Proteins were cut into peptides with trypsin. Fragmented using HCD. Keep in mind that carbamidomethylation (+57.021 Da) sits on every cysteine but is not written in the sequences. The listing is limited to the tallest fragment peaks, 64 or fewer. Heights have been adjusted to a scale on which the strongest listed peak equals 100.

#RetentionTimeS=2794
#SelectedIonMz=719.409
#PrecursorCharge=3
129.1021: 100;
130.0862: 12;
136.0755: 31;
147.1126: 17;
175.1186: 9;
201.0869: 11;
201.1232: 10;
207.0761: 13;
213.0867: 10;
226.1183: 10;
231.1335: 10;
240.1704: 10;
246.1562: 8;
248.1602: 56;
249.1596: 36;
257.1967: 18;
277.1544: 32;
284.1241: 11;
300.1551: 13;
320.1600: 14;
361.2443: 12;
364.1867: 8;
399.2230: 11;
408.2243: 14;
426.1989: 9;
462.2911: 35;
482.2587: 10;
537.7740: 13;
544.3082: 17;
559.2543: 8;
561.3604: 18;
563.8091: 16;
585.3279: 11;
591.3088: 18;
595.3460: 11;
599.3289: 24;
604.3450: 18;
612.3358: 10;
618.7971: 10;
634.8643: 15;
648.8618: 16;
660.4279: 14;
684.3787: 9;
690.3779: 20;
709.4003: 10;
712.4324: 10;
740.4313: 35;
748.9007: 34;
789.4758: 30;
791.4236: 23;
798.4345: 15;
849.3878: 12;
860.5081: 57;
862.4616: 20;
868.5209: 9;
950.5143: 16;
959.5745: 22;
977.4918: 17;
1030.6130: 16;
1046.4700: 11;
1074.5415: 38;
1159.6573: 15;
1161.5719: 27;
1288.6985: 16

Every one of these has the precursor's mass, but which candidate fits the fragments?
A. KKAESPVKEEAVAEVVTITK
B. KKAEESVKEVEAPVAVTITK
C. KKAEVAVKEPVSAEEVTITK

It is A, KKAESPVKEEAVAEVVTITK.

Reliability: very high
Ion assignments: [(129.1021, "b2++"), (130.0862, "y1-NH3"), (147.1126, "y1"), (201.0869, "int AE"), (201.1232, "int VT"), (231.1335, "y2-NH3"), (240.1704, "b2-NH3"), (248.1602, "y2"), (257.1967, "b2"), (300.1551, "int EAV"), (361.2443, "y3"), (399.2230, "int VAEV"), (462.2911, "y4"), (544.3082, "b5"), (561.3604, "y5"), (563.8091, "b10++"), (599.3289, "b11++"), (648.8618, "b12++"), (660.4279, "y6"), (684.3787, "b13++"), (712.4324, "a7"), (740.4313, "b7"), (748.9007, "b14++"), (789.4758, "y7"), (798.4345, "b15++"), (860.5081, "y8"), (868.5209, "b8"), (950.5143, "y18++"), (959.5745, "y9"), (1030.6130, "y10"), (1159.6573, "y11"), (1288.6985, "y12")]